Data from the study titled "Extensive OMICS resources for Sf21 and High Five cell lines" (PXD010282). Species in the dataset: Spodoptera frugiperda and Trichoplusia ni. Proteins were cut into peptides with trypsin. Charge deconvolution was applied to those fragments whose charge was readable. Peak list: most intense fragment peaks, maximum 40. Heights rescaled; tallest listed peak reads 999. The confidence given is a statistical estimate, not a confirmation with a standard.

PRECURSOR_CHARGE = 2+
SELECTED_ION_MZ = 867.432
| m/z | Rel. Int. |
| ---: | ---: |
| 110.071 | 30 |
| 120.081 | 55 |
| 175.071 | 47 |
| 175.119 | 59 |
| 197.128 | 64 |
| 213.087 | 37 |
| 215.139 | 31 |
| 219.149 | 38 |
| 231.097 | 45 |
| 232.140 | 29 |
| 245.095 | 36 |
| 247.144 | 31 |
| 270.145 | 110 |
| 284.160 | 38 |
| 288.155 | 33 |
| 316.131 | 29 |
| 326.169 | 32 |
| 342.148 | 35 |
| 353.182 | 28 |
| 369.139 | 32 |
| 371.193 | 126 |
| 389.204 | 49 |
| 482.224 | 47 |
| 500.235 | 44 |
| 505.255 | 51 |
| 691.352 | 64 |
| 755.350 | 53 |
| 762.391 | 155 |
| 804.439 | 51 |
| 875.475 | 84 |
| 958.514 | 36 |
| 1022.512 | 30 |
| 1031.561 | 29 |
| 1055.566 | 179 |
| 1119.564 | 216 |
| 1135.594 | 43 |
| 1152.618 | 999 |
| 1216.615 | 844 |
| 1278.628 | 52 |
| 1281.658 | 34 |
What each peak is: {"y1 +R": 175.12, "y2 +G": 232.14, "y4 +C(cam)L": 505.26, "y7 +GTV": 762.39, "y8 +I": 875.48, "y9 +M(ox)": 1022.51, "y10 +P": 1119.56, "y11 +P": 1216.62, "b2 +SS": 175.07, "b3 +L": 288.16, "b4 +T": 389.20, "y9-CH4SO": 958.51, "y10-CH4SO": 1055.57, "y11-CH4SO": 1152.62, "y12-CH4SO": 1281.66, "b3-H2O": 270.15, "b4-H2O": 371.19, "b5-H2O": 500.24, "int. LT-H2O": 197.13, "int. TE-H2O": 213.09, "int. LT": 215.14, "int. TE": 231.10, "int. PM(ox)": 245.10, "int. PPM(ox)": 342.15}
Rank 1: SSLTEPPM(ox)IGTVC(cam)LGR
Confidence: 0.99
Mods: oxidation on M8 and carbamidomethylation on C13
Molecular formula: C72H124N20O25S2
Bonds covered: 11 of 15
Termini: one end was not made by the enzyme